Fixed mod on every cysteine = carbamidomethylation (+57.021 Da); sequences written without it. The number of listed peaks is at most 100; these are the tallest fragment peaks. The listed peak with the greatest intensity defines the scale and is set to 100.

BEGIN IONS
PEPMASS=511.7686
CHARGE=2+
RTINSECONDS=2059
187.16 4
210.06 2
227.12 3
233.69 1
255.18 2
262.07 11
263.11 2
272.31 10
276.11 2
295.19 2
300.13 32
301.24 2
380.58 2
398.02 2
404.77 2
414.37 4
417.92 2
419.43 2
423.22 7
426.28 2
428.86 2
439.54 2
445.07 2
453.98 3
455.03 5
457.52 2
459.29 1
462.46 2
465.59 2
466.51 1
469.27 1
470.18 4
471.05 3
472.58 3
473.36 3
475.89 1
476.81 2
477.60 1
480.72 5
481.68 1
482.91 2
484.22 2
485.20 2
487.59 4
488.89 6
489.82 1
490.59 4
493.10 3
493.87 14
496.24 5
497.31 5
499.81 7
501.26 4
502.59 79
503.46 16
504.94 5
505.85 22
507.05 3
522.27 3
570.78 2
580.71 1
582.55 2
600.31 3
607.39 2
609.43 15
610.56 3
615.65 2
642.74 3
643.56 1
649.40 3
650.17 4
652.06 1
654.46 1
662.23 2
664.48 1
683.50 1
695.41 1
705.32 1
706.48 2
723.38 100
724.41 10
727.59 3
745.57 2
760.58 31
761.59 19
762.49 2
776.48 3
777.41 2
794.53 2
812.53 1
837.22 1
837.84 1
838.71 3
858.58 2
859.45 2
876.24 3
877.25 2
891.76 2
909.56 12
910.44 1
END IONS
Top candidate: IWNSVFEK (confidence 0.99)
Modified residues: none; Theoretical neutral mass: 1021.5233 Da; Mass error: -0.6 ppm; Intensity explained: 51%; Cleavages seen: 6 of 7; Observed mass: 1021.523 Da; Order taken from the database: E7-K8
What each peak is: y4^2 at 262.07 | a2 at 272.31 | y2 at 276.11 | b2 at 300.13 | y3 at 423.22 | b4-NH3 at 484.22 | b4 at 501.26 | parent-H2O^2 at 502.59 | y4 at 522.27 | b5 at 600.31 | y5 at 609.43 | y5 M+1 at 610.56 | y6 at 723.38 | y6 M+1 at 724.41 | b7-NH3 at 859.45 | y7 at 909.56 | y7 M+1 at 910.44

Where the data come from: Experimental condition: organism: Glycine max. enzyme=trypsin. The instrument in this experiment was LTQ Orbitrap. Fragment tolerance: 0.5 m/z.